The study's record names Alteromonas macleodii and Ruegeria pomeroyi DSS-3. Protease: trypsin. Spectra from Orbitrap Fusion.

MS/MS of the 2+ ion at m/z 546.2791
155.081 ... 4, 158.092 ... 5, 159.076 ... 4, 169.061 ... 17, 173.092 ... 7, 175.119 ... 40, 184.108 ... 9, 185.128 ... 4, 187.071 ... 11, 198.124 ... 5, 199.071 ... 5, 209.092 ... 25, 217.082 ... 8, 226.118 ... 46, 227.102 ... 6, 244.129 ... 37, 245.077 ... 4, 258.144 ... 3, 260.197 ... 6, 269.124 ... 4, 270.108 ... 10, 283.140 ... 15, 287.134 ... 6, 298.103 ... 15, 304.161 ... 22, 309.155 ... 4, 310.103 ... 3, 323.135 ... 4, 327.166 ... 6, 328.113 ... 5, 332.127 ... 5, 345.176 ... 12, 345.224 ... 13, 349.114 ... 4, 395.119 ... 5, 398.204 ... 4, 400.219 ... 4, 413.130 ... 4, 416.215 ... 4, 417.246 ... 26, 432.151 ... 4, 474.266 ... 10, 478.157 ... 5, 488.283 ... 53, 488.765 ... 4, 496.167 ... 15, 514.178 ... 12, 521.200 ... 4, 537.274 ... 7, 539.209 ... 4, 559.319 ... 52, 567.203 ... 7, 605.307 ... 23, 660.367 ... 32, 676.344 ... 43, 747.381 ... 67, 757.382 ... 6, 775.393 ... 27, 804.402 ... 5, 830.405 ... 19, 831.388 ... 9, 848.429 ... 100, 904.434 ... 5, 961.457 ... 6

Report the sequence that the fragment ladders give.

A precursor at m/z 546.2791 with charge 2+ means a neutral mass of 1090.544 Da.

y series read C-terminus first; origin at water plus a proton (19.018):
y1 175.119: +156.101 = R
y3 345.224: +170.105 = perhaps A + V, or G + L/I (order unknown)
y4 474.266: +129.042 = E
y5 605.307: +131.041 = M
y6 676.344: +71.037 = A
y7 747.381: +71.037 = A
y8 848.429: +101.048 = T
Difference between MH+ and the last y ion: 243.12 = perhaps D + K, or R + S (order unknown)

b series from the N-terminal end, starting value H+ (1.007):
b2 244.129: +243.122 = perhaps D + K, or R + S (order unknown)
b3 345.176: +101.047 = T
b4 416.215: +71.039 = A

What the steps support is <243.122>TAAME<170.105>R; they leave the rest open.

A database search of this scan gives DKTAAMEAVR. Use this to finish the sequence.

The gap of 243.122 is DK, calculated 243.122.
The gap of 170.105 is AV, calculated 170.106.
The whole peptide comes to 1090.544 Da, against 1090.544 measured.

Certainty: 0.99
Explained peaks: 155.081 (TA-H2O internal), 158.092 (y_1-NH3), 173.092 (TA internal), 175.119 (y_1), 226.118 (b_2-H2O), 227.102 (b_2-NH3), 244.129 (b_2), 327.166 (b_3-H2O), 332.127 (AME internal), 345.176 (b_3), 345.224 (y_3), 398.204 (b_4-H2O), 416.215 (b_4), 474.266 (y_4), 488.765 (y_9(2+)), 537.274 (parent-H2O(2+)), 605.307 (y_5), 676.344 (y_6), 747.381 (y_7), 848.429 (y_8)
Apparently also in the isolation window: EGEDTAAIER (2+), giving 187.071 (b_2), 304.161 (y_2), 417.246 (y_3), 488.283 (y_4), 559.319 (y_5), 660.367 (y_6), 775.393 (y_7), 904.434 (y_8), 961.457 (y_9)